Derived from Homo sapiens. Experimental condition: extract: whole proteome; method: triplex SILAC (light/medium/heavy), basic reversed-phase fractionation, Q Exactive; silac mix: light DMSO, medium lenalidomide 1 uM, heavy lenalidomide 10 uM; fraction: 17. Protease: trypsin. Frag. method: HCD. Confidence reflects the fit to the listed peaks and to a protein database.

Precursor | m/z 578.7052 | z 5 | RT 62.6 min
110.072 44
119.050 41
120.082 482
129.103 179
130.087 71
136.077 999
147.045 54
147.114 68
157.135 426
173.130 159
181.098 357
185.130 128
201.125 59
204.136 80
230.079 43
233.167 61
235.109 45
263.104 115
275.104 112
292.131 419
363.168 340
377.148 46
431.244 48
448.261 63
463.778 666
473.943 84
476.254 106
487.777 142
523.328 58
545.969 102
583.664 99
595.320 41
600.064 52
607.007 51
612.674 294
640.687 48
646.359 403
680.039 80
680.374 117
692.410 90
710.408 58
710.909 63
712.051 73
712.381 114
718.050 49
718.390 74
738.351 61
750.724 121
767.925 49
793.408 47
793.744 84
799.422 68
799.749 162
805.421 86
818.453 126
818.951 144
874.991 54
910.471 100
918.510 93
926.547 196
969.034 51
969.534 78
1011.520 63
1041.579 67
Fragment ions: [(147.114, "y1"), (204.136, "y2"), (926.547, "y8"), (463.778, "y8 2+"), (1041.579, "y9"), (646.359, "y11 2+"), (431.244, "y11 3+"), (710.408, "y12 2+"), (473.943, "y12 3+"), (767.925, "y13 2+"), (818.453, "y14 2+"), (545.969, "y14 3+"), (874.991, "y15 2+"), (583.664, "y15 3+"), (918.510, "y16 2+"), (612.674, "y16 3+"), (969.034, "y17 2+"), (680.039, "y18 3+"), (718.050, "y19 3+"), (805.421, "y21 3+"), (292.131, "b2"), (363.168, "b3"), (476.254, "b4"), (738.351, "b6"), (129.103, "y1-H2O"), (130.087, "y1-NH3"), (275.104, "b2-NH3"), (448.261, "a4"), (157.135, "int(AI-CO)"), (173.130, "int(SL-CO)"), (185.130, "int(AI)"), (201.125, "int(SL)"), (230.079, "int(DN)"), (235.109, "int(FD-CO)"), (263.104, "int(FD)"), (377.148, "int(FDN)"), (110.072, "imm. H"), (120.082, "imm. F"), (136.077, "imm. Y"), (680.374, "y18 3+ isotope"), (710.909, "y12 2+ isotope"), (718.390, "y19 3+ isotope"), (818.951, "y14 2+ isotope"), (969.534, "y17 2+ isotope")]
Possible sequences:
1. YQAIFDNTTSLTDKHLDPIRENLGK [secure]
PTMs: none; Chemical formula: C127H201N35O42; Precursor mass error: +7.9 ppm; Backbone bonds with an ion: 16 of 24; From protein: Receptor-interacting serine/threonine-protein kinase 1 (RIPK1, Q13546); Protein positions: 572-596; Taxon: Homo sapiens